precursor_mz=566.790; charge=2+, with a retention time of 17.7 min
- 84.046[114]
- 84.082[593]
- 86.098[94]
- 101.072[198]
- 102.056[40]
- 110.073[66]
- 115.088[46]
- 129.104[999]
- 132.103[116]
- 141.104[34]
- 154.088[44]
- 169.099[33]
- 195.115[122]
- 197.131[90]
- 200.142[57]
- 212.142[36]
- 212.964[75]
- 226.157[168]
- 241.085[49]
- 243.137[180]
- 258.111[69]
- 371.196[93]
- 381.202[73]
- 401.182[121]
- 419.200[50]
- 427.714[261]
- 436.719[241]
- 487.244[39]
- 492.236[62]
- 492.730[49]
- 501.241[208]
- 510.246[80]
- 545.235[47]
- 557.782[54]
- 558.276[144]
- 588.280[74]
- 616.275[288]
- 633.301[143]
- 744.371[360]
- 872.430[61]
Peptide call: REDGSAKQEL (0.99)
PTMs: none
Chemical formula: C45H77N15O19
Cleavages seen: 6 of 9
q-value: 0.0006
Observed mass: 1131.565 Da
Fragment annotation:
- imm(E-H2O), 84.046
- imm(K-NH3), 84.082
- imm(L/I), 86.098
- imm(Q), 101.072
- imm(E), 102.056
- y1, 132.103
- internal AK, 200.142
- y2-H2O, 243.137
- internal QE, 258.111
- y3-H2O, 371.196
- b3, 401.182
- b8-H2O++, 427.714
- b8++, 436.719
- b9-H2O++, 492.236
- b9-NH3++, 492.730
- b9++, 501.241
- b5, 545.235
- precursor-H2O++, 557.782
- precursor-NH3++, 558.276
- a6, 588.280
- b6, 616.275
- b7, 744.371
- b8, 872.430

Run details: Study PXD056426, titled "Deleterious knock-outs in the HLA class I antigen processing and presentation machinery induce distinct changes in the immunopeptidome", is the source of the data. The material is from Homo sapiens. Sample details: strain: HAP1; material: cultured cells; extract: HLA class I immunopeptides (W6/32 immunoprecipitation). These peptides were analyzed without prior protease digestion. The fragmentation method was HCD, and the measurements were made on Q Exactive HF.